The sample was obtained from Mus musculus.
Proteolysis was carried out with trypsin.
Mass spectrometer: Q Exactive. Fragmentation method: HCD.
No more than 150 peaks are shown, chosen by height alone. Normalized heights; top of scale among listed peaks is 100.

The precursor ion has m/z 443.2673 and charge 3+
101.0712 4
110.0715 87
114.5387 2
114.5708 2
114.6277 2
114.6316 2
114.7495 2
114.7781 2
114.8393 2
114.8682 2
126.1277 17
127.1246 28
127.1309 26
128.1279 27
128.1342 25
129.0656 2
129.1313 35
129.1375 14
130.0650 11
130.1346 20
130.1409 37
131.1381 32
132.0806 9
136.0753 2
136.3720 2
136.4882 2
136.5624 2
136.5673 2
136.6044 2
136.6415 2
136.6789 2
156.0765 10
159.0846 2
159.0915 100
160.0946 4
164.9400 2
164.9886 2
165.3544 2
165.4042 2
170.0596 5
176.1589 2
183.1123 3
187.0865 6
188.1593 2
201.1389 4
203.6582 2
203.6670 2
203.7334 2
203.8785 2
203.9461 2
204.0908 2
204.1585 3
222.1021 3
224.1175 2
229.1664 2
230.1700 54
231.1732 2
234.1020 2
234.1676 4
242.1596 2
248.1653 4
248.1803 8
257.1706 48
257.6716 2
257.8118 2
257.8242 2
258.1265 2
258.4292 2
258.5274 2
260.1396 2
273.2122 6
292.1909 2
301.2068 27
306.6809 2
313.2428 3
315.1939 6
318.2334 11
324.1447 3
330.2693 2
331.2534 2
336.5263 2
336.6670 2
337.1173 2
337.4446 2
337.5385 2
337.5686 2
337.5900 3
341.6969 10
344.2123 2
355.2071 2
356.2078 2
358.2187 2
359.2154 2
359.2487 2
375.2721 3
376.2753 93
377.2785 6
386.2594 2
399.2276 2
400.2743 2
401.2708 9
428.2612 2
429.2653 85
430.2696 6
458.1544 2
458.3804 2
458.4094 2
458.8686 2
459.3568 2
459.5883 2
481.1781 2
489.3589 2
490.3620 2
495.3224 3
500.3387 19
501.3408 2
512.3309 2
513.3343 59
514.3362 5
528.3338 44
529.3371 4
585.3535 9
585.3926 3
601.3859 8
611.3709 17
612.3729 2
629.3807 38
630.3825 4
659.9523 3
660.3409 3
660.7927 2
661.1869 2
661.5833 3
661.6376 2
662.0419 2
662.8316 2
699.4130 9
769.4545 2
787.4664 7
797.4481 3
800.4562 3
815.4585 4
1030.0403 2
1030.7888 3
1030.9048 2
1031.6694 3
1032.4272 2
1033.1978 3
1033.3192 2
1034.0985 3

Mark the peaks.
376.2753 y1+
513.3343 y2+
257.1706 y2++
699.4130 y3+
800.4562 y4+
301.2068 b1+
429.2653 b2+
528.3338 b3+
629.3807 b4+
815.4585 b5+
359.2487 y1-NH3+
495.3224 y2-H2O+
341.6969 y3-NH3++
611.3709 b4-H2O+
797.4481 b5-H2O+
273.2122 a1+
401.2708 a2+
500.3387 a3+
601.3859 a4+
787.4664 a5+
324.1447 int. WH
101.0712 imm Q
110.0715 imm H
159.0915 imm W
230.1700 tag ion
126.1277 tag reporter
127.1246 tag reporter
127.1309 tag reporter
128.1279 tag reporter
128.1342 tag reporter
129.1313 tag reporter
129.1375 tag reporter
130.1346 tag reporter
130.1409 tag reporter
131.1381 tag reporter
160.0946 imm W iso1
231.1732 tag ion iso1
257.6716 y2++ iso1
377.2785 y1+ iso1
430.2696 b2+ iso1
501.3408 a3+ iso1
514.3362 y2+ iso1
529.3371 b3+ iso1
612.3729 b4-H2O+ iso1
630.3825 b4+ iso1

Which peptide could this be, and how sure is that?
(+229.16)-AQVTWHK(+229.16) - firm

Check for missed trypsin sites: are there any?
No site was missed.

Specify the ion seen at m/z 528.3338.
m/z 528.3338: b3+, the first 3 residues (AQV), charge 1+.